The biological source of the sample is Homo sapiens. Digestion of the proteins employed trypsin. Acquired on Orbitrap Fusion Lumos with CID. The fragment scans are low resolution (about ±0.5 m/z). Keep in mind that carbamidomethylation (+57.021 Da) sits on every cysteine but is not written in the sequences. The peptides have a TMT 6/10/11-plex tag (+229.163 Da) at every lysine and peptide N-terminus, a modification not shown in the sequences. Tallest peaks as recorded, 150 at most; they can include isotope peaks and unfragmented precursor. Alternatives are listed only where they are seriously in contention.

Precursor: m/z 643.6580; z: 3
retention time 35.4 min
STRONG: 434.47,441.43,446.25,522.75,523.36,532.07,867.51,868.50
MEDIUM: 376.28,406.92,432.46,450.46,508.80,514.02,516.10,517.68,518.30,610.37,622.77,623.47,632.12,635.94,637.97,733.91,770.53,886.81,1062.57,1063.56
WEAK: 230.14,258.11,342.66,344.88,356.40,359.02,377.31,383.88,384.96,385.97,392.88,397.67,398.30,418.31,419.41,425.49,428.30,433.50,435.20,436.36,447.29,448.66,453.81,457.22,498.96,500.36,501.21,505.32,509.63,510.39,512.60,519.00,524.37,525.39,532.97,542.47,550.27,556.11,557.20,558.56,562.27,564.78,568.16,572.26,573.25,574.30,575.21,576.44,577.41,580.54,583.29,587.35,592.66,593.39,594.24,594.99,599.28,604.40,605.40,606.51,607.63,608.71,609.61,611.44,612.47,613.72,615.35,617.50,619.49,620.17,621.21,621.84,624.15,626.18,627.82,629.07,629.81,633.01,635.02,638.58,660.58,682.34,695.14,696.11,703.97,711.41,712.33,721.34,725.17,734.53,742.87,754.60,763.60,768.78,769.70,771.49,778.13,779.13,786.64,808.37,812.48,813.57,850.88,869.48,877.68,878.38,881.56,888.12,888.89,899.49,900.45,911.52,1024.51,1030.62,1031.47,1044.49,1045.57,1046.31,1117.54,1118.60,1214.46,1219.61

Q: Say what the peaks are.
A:
376.28  y1
523.36  y2
610.37  y3
770.53  y4
867.51  y5
434.47  y5 2+
1030.62  y6
516.10  y6 2+
1117.54  y7
446.25  b2
574.30  b3
711.41  b4
356.40  b4 2+
812.48  b5
406.92  b5 2+
899.49  b6
450.46  b6 2+
1062.57  b7
532.07  b7 2+
593.39  y3-NH3
441.43  b6-H2O 2+
522.75  b7-H2O 2+
637.97  p-H2O 3+
377.31  y1 isotope
447.29  b2 isotope
524.37  y2 isotope
594.24  y3-NH3 isotope
611.44  y3 isotope
712.33  b4 isotope
771.49  y4 isotope

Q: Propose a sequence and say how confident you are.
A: TDQHTSYPCSFK
ID confidence: 99%